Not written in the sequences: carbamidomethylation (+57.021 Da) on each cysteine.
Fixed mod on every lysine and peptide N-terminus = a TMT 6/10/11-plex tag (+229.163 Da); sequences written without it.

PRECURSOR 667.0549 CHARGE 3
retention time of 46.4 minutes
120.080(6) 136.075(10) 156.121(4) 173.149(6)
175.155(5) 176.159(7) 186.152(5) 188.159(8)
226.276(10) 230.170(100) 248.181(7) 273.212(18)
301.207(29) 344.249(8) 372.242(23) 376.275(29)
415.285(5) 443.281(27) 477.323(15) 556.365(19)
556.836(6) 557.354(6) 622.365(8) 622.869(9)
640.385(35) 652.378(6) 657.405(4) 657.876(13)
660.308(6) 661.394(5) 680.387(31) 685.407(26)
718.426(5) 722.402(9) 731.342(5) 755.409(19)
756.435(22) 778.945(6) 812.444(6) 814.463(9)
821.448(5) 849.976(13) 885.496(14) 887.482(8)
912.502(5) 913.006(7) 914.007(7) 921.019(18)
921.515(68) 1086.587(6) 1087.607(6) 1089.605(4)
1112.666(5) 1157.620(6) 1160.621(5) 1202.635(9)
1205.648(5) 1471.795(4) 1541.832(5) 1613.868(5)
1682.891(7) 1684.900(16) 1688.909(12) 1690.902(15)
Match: AAALEAMKDYTK [0.99]
Mods: only the fixed ones
Formula: C81[13C]12H154N17[15N]3O25S
Calculated mass: 1998.1428 Da
Precursor mass error: +0.0 ppm
Intensity explained: 61%
Cleavages seen: 11 of 11
Organism: Homo sapiens
Neutral mass: 1998.143 Da
Peak annotations: Imm-Y at 136.08 | cleaved tag at 230.17 | a1 at 273.21 | b1 at 301.21 | a2 at 344.25 | b2 at 372.24 | y1 at 376.28 | a3 at 415.29 | b3 at 443.28 | y2 at 477.32 | b4 at 556.37 | y5^2 at 556.84 | y6^2 at 622.37 | b8^2 at 622.87 | y3 at 640.39 | y7^2 at 657.88 | b9^2 at 680.39 | b5 at 685.41 | y8^2 at 722.40 | y4 at 755.41 | b6 at 756.44 | y9^2 at 778.95 | b11^2 at 812.44 | y10^2 at 814.46 | y11^2 at 849.98 | b7 at 887.48 | y5 at 1112.67

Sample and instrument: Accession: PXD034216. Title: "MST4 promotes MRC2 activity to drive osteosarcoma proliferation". The sample originates from Homo sapiens. The sample: strain: SaOS-2; material: osteosarcoma cells; tmt mix: MST4 overexpression and empty vector control, three replicates each. Proteolysis was carried out with trypsin. Setup: Orbitrap Fusion, HCD.